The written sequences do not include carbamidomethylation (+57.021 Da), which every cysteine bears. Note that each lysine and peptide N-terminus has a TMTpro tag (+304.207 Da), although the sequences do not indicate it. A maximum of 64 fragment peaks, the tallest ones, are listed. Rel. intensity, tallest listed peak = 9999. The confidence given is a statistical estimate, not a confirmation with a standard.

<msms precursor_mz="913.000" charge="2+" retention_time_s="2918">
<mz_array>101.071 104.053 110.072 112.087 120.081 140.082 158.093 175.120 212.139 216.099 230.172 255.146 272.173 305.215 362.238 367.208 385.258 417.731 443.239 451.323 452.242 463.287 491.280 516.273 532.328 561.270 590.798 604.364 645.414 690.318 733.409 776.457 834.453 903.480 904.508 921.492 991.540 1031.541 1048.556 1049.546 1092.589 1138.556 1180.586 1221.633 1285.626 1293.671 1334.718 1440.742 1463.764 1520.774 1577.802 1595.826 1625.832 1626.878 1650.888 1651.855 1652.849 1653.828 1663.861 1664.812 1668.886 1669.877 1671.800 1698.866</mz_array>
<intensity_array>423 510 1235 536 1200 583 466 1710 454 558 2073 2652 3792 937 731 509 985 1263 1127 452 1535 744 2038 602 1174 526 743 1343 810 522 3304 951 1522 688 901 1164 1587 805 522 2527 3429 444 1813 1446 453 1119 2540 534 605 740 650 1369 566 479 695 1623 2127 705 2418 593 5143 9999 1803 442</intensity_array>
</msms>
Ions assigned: immonium Q 101.07, immonium M 104.05, immonium R-NH3 112.09, immonium F 120.08, y1-NH3+ 158.09, y1+ 175.12, int. SQ 216.10, y2-NH3+ 255.15, y2+ 272.17, tag ion 305.22, b1+ 362.24, y3+ 385.26, a2+ 463.29, b2+ 491.28, y4+ 532.33, b3+ 604.36, y5+ 645.41, b4+ 733.41, y6+ 776.46, b5+ 834.45, b6-H2O+ 903.48, y7+ 904.51, b6+ 921.49, y8+ 991.54, b7-H2O+ 1031.54, b7+ 1049.55, y9+ 1092.59, b8+ 1180.59, y10+ 1221.63, b9+ 1293.67, y11+ 1334.72, b10+ 1440.74, y12+ 1463.76, b12+ 1650.89
Rank 1: GELETSQMLFIPR
Confidence: firm
Mods: only the fixed ones
Chemical formula: C75[13C]7H134N18[15N]2O24S
Monoisotopic mass: 1823.9776 Da
Intensity explained: 53%
Backbone bonds with an ion: 12 of 12
From protein: A-kinase anchor protein SPHKAP (Sphkap, Q6NSW3)
Protein positions: 328-340
Neutral mass: 1823.985 Da

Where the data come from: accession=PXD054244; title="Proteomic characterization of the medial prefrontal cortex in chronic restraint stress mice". Sampled organism(s): Mus musculus. Peptides were produced with trypsin as the protease. Spectrometer: Orbitrap Fusion Lumos.